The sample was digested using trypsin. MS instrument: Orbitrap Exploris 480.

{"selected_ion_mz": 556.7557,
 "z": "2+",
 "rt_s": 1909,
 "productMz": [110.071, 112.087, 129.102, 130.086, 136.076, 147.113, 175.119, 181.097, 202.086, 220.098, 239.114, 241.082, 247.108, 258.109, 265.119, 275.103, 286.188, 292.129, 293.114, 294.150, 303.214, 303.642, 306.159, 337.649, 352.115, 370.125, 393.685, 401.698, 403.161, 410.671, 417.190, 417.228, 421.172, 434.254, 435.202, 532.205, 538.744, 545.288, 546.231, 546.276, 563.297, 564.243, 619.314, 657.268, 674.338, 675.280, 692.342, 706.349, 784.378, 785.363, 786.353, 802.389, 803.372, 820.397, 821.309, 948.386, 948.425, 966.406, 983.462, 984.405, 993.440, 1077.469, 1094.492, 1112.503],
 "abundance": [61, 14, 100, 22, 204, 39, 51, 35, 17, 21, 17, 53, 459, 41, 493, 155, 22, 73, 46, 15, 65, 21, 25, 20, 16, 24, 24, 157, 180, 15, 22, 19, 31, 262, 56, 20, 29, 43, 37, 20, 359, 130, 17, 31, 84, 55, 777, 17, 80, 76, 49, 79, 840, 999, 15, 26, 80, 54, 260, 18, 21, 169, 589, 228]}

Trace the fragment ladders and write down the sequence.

The precursor has m/z 556.7557 and charge 2+, which gives a neutral mass of 1111.497 Da.

y-ion series, C-terminus onward, starting at 19.018 (water plus a proton):
y1 147.113: +128.095 = K
y2 303.214: +156.101 = R
y3 434.254: +131.040 = M
y4 563.297: +129.043 = E
y5 692.342: +129.045 = E
y6 820.397: +128.055 = Q
y7 983.462: +163.065 = Y
From: last y ion; to: whole peptide (MH+); difference: 129.04 = E

Series: b; read from: N-terminus; start: a proton (1.007):
b2 293.114: +292.107 = possibly E + Y
b3 421.172: +128.058 = Q
b(n) 966.406: +545.234 = an unread stretch
The whole peptide (MH+ - H2O) lies 128.09 above the last b ion, matching K

The peptide comes out as EYQEEMRK, calculated mass 1111.497 Da.

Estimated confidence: 99%
Assigned peaks: 147.113 = y1, 303.214 = y2, 434.254 = y3, 563.297 = y4, 692.342 = y5, 820.397 = y6, 983.462 = y7, 293.114 = b2, 421.172 = b3, 966.406 = b7, 129.102 = y1-H2O, 130.086 = y1-NH3, 286.188 = y2-NH3, 417.228 = y3-NH3, 545.288 = y4-H2O, 546.276 = y4-NH3, 802.389 = y6-H2O, 803.372 = y6-NH3, 401.698 = y6-H2O 2+, 275.103 = b2-H2O, 403.161 = b3-H2O, 532.205 = b4-H2O, 948.386 = b7-H2O, 265.119 = a2, 1112.503 = parent, 258.109 = QE internal, 292.129 = YQ internal, 417.190 = EMR internal, 546.231 = EEMR internal, 112.087 = imm(R-NH3), 136.076 = imm(Y)